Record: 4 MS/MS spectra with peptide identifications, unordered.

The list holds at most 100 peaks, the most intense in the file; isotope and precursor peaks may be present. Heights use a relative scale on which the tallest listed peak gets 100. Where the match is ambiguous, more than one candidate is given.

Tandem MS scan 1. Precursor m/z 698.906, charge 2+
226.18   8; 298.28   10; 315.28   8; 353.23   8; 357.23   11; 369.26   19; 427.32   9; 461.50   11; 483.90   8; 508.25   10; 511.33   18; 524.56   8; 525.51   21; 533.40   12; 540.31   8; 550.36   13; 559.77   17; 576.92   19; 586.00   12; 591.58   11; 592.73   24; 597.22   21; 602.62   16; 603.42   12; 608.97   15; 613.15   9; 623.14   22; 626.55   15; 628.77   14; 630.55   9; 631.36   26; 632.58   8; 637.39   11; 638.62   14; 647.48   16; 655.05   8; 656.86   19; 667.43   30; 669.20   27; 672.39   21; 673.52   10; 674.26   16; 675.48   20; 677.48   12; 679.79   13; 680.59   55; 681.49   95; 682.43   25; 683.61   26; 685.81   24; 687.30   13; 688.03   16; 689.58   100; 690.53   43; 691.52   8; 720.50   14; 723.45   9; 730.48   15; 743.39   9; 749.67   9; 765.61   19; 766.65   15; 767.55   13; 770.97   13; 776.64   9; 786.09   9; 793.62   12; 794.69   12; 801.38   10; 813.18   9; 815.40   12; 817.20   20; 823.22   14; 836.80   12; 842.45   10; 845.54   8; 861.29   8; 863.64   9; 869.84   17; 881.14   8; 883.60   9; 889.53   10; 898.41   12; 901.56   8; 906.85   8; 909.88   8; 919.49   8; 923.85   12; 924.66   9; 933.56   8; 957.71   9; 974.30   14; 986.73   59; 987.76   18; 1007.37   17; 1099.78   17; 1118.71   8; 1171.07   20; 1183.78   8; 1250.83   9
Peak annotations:
m/z 689.58: precursor-H2O++
m/z 986.73: y10
m/z 525.51: y5
m/z 987.76: y10 M+1
m/z 1099.78: y11
m/z 626.55: y6
m/z 357.23: y3
m/z 298.28: b3
m/z 1250.83: b13
Ranked matches:
* LIALGDSTTPAPLK (0.98)
PTMs: none; Monoisotopic mass: 1395.7973 Da; Cleavages seen: 6 of 13

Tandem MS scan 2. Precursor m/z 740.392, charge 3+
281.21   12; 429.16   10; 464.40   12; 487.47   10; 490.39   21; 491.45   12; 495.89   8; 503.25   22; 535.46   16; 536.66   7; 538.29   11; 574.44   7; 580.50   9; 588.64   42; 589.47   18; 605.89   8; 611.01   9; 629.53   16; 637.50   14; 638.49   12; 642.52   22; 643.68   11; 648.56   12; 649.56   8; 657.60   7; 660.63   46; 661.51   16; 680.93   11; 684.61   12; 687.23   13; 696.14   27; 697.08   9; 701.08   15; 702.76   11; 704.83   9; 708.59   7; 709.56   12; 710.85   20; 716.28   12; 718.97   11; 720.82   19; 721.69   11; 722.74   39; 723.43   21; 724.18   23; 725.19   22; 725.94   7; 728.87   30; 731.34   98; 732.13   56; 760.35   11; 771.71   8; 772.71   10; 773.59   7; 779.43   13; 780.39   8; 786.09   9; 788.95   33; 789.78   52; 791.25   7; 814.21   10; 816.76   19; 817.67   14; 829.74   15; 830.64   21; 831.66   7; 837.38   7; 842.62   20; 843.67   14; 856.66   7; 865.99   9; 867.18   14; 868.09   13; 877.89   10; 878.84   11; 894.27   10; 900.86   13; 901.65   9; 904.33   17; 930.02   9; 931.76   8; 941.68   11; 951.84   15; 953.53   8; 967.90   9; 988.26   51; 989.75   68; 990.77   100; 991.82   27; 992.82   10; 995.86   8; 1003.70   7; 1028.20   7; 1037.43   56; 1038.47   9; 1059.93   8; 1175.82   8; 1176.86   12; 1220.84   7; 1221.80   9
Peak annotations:
m/z 731.34: y15++
m/z 1037.43: b22++
m/z 660.63: b14++
m/z 588.64: y5
m/z 589.47: y5 M+1
m/z 867.18: b19++
m/z 487.47: y4
m/z 611.01: b13++
m/z 1028.20: b22-H2O++
Ranked matches:
* VDAVDTTGAGDAFVAGALTQLVK (0.90)
PTMs: none; Monoisotopic mass: 2218.1481 Da; Cleavages seen: 6 of 22

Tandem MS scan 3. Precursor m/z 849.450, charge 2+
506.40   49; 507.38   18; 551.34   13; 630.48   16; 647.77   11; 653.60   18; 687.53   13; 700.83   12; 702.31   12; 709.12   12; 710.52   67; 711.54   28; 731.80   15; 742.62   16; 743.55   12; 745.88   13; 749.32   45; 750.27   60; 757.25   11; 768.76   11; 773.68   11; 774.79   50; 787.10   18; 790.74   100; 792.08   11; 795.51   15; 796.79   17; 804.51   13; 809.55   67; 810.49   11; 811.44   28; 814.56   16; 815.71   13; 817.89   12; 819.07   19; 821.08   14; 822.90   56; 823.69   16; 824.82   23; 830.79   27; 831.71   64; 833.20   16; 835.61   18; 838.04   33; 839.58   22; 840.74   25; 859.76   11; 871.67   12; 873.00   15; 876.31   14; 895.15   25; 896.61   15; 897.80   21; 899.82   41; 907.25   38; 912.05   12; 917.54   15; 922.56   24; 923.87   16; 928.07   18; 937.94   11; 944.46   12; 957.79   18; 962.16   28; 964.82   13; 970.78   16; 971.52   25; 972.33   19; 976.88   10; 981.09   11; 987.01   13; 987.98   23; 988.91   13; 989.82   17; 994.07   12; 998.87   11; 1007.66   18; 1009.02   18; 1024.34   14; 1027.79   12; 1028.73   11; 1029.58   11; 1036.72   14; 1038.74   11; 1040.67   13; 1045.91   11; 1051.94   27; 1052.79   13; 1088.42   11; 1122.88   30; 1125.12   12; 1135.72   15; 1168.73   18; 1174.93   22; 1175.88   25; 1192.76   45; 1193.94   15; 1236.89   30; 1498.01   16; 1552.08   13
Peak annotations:
m/z 809.55: y7
m/z 710.52: y6
m/z 506.40: y4
m/z 1192.76: b11
m/z 1236.89: y11
m/z 1122.88: y10
m/z 711.54: y6 M+1
m/z 840.74: precursor-H2O++
m/z 971.52: b9-NH3
m/z 922.56: y8
m/z 972.33: b9-NH3 M+1
m/z 507.38: y4 M+1
m/z 653.60: y5
m/z 1498.01: y13
m/z 630.48: b6-NH3
m/z 1193.94: b11 M+1
m/z 810.49: y7 M+1
Ranked matches:
* TVNFNAEIVGFPYVK (0.99)
PTMs: none; Monoisotopic mass: 1696.8825 Da; Cleavages seen: 8 of 14

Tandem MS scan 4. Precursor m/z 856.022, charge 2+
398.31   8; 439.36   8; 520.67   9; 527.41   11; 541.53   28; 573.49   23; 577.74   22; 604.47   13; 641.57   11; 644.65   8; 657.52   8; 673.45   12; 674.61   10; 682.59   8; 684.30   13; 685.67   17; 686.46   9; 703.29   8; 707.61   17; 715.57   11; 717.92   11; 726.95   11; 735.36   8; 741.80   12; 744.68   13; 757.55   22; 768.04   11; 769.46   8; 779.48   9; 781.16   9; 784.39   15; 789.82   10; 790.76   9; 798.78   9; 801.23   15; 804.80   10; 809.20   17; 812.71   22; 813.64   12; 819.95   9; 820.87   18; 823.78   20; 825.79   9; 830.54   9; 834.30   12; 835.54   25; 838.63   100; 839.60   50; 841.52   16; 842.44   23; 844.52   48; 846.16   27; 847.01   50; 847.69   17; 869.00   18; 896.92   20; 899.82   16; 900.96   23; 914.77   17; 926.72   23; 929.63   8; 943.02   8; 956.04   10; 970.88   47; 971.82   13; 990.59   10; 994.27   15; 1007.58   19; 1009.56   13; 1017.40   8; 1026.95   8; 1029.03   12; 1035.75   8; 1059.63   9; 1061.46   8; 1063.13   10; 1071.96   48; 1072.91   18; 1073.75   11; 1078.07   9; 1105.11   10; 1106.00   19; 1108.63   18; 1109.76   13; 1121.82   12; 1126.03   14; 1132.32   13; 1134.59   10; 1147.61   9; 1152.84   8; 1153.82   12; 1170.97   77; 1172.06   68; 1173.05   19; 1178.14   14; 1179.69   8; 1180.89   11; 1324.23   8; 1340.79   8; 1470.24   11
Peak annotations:
m/z 1170.97: y12
m/z 1172.06: y12 M+1
m/z 847.01: precursor-H2O++
m/z 1071.96: y11
m/z 970.88: y10
m/z 541.53: b5
m/z 812.71: b8
m/z 1072.91: y11 M+1
m/z 685.67: y7
m/z 899.82: y9
m/z 971.82: y10 M+1
m/z 1121.82: b11-H2O
m/z 813.64: b8 M+1
m/z 1470.24: y15
m/z 798.78: y8
m/z 1152.84: y12-H2O
Ranked matches:
* LQEGIVTATLLALAGLK (0.99)
PTMs: none; Monoisotopic mass: 1710.0291 Da; Cleavages seen: 7 of 16

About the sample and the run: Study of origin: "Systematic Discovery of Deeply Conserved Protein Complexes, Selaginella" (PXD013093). This sample is of Selaginella moellendorffii origin. Proteolysis: trypsin. Tandem mass spectra were obtained on Orbitrap Fusion Lumos. Fragments were measured at unit resolution, so match them within 0.5 m/z.